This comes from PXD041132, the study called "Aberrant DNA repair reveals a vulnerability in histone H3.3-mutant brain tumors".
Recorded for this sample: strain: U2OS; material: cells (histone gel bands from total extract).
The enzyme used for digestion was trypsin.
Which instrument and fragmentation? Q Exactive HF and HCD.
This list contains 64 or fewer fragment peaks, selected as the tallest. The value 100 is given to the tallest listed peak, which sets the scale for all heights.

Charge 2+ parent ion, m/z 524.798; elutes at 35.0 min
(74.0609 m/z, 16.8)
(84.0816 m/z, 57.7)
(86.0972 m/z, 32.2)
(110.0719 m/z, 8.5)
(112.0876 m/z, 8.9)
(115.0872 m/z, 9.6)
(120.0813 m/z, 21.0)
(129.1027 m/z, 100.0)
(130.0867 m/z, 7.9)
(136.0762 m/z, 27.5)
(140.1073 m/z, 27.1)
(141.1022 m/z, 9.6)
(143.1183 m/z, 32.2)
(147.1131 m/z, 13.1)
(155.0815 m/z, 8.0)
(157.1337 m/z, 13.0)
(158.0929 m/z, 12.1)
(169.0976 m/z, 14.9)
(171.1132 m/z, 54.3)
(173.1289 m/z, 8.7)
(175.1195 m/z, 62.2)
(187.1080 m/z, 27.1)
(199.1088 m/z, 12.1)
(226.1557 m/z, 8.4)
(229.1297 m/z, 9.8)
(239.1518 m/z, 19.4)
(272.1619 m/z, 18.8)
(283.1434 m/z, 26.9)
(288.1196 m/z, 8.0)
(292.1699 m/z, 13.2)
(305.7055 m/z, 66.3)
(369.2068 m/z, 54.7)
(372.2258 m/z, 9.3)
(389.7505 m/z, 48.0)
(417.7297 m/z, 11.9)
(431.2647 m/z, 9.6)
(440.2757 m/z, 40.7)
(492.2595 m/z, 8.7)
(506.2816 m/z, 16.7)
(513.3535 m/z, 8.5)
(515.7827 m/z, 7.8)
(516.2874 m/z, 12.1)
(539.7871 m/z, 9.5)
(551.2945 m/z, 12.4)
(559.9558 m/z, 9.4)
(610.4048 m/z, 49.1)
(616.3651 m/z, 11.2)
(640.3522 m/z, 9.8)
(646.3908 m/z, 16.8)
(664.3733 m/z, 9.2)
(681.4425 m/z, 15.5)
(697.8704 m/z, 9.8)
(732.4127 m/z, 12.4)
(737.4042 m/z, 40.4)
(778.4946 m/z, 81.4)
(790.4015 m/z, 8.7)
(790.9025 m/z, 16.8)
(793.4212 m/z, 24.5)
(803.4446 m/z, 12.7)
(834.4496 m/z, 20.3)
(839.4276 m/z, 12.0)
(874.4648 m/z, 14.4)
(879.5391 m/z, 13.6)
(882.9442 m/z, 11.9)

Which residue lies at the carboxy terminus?
R, arginine.

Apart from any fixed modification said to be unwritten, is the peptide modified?
No, nothing to report.

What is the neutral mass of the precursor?
That works out to 1047.581 Da: (m/z − 1.00728) × 2.

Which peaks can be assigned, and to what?
y1 +R 175.1195 | y5 551.2945 | y6 +L 664.3733 | y7 +E 793.4212 | b6 732.4127 | b7 +A 803.4446 | b8 +A 874.4648 | y1-NH3 158.0929 | y2-NH3 229.1297 | b2-NH3 239.1518 | precursor-NH3++ 516.2874 | imm(L/I) 86.0972 | imm(R-NH3) 112.0876 | imm(Y) 136.0762

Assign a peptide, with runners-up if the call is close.
* VRELYAAAR, 99%